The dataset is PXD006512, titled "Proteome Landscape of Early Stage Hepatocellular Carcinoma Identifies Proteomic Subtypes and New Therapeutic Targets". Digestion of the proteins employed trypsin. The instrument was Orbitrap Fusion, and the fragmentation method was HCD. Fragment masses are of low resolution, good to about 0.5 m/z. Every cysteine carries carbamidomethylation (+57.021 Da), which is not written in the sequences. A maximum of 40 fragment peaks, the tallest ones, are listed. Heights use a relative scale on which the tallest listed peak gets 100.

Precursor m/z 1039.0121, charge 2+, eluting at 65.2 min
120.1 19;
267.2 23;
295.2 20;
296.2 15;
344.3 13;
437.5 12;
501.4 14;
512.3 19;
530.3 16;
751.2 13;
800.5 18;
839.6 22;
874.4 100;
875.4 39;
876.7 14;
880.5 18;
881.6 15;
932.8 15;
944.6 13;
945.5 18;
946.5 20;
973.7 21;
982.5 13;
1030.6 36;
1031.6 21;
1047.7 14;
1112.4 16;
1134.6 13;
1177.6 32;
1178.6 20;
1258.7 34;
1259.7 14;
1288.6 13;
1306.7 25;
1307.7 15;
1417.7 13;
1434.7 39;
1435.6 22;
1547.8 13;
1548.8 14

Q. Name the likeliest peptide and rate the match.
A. LTEWLQEFGVPHQYSSR (prob. 0.99)

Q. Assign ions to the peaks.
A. {"874.4": "y7", "1177.6": "y10", "1306.7": "y11", "1434.7": "y12", "1547.8": "y13", "982.5": "y16^2", "344.3": "b3", "530.3": "b4", "1047.7": "b8", "1288.6": "y11-18", "1417.7": "y12-17", "1548.8": "b13-17", "512.3": "y4 or b4-18", "973.7": "y16-18^2 or y8", "120.1": "imm. F", "875.4": "y7 iso1", "1178.6": "y10 iso1", "1307.7": "y11 iso1", "1435.6": "y12 iso1"}

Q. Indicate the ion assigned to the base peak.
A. What appears at m/z 874.4 is y7, namely the last 7 residues (PHQYSSR), charge 1+.

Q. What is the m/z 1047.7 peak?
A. m/z 1047.7, ion b8, the first 8 residues (LTEWLQEF), charge 1+.